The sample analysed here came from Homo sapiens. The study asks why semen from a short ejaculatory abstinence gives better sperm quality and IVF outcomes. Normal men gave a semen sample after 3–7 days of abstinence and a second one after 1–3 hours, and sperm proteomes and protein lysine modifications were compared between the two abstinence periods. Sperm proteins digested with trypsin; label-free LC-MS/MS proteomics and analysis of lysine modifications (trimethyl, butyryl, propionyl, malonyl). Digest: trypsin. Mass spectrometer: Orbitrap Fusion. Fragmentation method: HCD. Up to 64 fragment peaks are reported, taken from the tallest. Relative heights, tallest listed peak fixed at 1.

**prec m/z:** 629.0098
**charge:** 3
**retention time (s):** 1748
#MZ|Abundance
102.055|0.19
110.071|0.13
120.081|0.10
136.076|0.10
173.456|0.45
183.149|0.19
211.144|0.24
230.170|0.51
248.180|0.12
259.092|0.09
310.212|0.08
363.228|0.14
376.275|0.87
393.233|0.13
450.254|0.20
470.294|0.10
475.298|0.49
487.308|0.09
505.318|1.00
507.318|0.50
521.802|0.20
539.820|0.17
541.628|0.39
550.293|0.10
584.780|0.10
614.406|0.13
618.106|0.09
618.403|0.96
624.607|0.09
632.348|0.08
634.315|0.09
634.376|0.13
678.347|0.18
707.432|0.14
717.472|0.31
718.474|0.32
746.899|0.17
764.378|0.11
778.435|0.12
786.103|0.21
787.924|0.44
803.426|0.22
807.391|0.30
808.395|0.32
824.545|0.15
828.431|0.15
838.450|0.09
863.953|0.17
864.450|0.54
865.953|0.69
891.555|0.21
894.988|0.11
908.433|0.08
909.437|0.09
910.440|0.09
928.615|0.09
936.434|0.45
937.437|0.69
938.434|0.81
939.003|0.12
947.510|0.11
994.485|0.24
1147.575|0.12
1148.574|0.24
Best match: [TMT6plex]-LYQMNDLC[Carbamidomethyl]IEK[TMT6plex]
How sure: 90%
Mass error: +9.8 ppm
Backbone bonds with an ion: 6 of 10
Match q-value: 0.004
Source protein: Cilia- and flagella-associated protein 44 (CFAP44, Q96MT7)
Measured neutral mass: 1884.008 Da
Order not fixed by the main ion series: L1-Q3, M4-D6
Assigned peaks: 102.055 is Imm-E, 136.076 is Imm-Y, 230.170 is tag ion, 376.275 is y1, 487.308 is y2-H2O, 505.318 is y2, 618.403 is y3, 634.376 is b3, 778.435 is y4, 994.485 is b6